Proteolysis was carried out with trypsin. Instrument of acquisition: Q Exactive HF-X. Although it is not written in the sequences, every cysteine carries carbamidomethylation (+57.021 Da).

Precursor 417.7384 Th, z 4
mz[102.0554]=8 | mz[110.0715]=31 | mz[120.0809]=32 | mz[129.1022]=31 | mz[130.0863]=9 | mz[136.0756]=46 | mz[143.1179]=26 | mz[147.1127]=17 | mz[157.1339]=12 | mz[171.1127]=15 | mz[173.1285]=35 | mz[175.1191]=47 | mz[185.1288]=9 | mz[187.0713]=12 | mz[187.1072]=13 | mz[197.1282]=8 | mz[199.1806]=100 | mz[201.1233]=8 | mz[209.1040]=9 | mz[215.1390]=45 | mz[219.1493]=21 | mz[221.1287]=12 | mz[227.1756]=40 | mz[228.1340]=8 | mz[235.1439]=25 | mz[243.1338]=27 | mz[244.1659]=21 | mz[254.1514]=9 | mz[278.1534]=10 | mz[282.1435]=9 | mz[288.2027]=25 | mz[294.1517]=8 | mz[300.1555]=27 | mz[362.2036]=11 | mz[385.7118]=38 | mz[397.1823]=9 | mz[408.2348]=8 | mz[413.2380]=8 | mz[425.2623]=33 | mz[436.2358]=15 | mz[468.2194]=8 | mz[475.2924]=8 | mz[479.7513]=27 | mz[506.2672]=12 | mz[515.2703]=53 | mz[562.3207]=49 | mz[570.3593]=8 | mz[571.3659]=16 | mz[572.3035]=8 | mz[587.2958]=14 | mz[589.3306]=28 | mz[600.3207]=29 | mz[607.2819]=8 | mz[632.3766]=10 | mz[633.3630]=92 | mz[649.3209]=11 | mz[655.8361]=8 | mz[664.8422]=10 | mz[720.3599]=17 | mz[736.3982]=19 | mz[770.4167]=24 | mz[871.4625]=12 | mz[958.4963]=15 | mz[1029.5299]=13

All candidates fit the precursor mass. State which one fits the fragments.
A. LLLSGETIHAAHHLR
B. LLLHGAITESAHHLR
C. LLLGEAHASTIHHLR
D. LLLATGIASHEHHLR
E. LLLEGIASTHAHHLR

E fits best. Matching b and y ions: 7 for A, 7 for B, 6 for C, 6 for D and 16 for E.

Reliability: confident, 99%
Peaks accounted for: 102.06 is imm(E), 110.07 is imm(H), 143.12 is GI-CO internal, 157.13 is IA-CO internal, 171.11 is GI internal, 175.12 is y1, 185.13 is IA internal, 187.07 is EG internal, 199.18 is a2, 209.10 is HA internal, 215.14 is LE-CO internal, 227.18 is b2, 243.13 is LE internal, 282.14 is LEG-H2O internal, 288.20 is y2, 300.16 is LEG internal, 385.71 is y6++, 397.18 is ASTH internal, 408.23 is y3-NH3, 413.24 is parent-H2O++++, 425.26 is y3, 436.24 is y7++, 479.75 is y8++, 506.27 is y9-H2O++, 515.27 is y9++, 562.32 is y4, 600.32 is y11++, 633.36 is y5, 655.84 is y12-H2O++, 664.84 is y12++, 770.42 is y6, 871.46 is y7, 958.50 is y8, 1029.53 is y9